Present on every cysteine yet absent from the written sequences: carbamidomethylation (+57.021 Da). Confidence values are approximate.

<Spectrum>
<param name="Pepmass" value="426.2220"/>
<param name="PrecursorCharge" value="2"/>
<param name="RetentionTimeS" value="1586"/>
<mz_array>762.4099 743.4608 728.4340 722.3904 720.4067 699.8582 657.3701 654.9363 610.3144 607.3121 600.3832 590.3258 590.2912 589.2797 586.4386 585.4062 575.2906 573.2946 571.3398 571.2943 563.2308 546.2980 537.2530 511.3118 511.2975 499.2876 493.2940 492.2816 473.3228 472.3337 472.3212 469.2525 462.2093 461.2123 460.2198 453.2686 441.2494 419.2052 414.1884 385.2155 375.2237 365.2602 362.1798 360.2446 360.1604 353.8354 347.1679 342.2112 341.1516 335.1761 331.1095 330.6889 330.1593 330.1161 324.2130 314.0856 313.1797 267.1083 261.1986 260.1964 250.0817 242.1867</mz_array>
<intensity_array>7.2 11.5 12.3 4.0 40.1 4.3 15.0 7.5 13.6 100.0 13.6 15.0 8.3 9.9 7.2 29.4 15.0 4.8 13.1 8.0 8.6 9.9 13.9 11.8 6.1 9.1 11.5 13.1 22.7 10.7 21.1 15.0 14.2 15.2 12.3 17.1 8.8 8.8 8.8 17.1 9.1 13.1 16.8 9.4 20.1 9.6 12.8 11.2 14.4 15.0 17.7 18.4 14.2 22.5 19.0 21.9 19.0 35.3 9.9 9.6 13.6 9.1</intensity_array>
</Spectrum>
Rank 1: MIDTMLK, near certain, 99%
Modifications: none | Formula: C36H66N8O11S2 | Calculated mass: 850.4292 Da | Precursor mass error: +0.2 ppm | Matched intensity: 23% | Protein: Beta-ketothiolase (phbA-1, Q57BB0) | Observed mass: 850.429 Da
Peak labels:
260.20 y2+
492.28 y4+
607.31 y5+
720.41 y6+
360.16 b3+
461.21 b4+
242.19 y2-H2O+
590.29 y5-NH3+

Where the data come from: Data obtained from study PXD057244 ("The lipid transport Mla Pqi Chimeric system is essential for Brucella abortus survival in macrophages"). Species: Brucella abortus. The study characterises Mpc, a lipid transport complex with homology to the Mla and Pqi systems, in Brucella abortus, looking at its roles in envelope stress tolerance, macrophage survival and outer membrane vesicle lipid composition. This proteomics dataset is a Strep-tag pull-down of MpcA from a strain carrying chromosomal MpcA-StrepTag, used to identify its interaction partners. Sample conditions: material: cell lysate; extract: Strep-tag affinity pull-down of MpcA (MagStrep XT beads). The protein sample was treated with trypsin for digestion. Recorded on timsTOF Pro.